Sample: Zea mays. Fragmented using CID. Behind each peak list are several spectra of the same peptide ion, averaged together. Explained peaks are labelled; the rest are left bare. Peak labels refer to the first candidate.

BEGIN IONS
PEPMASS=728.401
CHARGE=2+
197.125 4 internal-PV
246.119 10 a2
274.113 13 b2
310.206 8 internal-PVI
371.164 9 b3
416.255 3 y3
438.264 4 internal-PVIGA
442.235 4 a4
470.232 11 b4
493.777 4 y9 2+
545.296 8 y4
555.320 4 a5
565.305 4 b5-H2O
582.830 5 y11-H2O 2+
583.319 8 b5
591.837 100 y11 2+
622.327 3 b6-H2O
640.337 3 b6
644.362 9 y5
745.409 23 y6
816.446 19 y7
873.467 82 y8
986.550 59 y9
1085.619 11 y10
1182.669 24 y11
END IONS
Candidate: SWPVIGATVEQLR
How sure: confident
Elemental formula: C66H106N18O19
Theoretical neutral mass: 1454.7882 Da
Share of listed intensity explained: 100%
Bond coverage: 9 of 12